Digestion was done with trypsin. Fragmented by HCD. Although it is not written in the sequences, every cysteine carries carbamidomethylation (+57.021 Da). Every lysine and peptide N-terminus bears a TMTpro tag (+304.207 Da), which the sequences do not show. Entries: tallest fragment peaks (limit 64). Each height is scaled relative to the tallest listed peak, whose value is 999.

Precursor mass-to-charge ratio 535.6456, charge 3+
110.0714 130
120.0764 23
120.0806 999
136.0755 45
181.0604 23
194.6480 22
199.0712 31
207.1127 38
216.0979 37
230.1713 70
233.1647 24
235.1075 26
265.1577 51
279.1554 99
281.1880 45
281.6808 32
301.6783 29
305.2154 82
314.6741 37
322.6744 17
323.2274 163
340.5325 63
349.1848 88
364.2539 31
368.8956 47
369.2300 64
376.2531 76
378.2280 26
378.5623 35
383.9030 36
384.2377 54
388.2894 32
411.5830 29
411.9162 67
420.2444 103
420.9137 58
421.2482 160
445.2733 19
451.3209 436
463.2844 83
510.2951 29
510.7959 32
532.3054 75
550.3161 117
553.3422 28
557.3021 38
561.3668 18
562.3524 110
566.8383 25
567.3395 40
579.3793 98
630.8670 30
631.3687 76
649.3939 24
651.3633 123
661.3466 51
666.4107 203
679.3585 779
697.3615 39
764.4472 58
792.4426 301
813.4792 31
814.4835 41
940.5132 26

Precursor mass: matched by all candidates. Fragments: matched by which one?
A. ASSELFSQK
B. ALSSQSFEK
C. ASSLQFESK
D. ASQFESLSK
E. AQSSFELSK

A fits best. Matched fragment ions of the b and y series: 9 for A, 2 for B, 4 for C, 3 for D and 2 for E.

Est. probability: 0.99
Fragment assignments: 451.3209: y1, 579.3793: y2, 666.4107: y3, 813.4792: y4, 376.2531: b1, 463.2844: b2, 550.3161: b3, 679.3585: b4, 792.4426: b5, 561.3668: y2-H2O, 562.3524: y2-NH3, 281.6808: y2-NH3++, 445.2733: b2-H2O, 532.3054: b3-H2O, 661.3466: b4-H2O, 651.3633: a4, 764.4472: a5, 207.1127: FS-CO internal, 216.0979: SQ internal, 235.1075: FS internal, 120.0806: imm. F, 305.2154: cleaved tag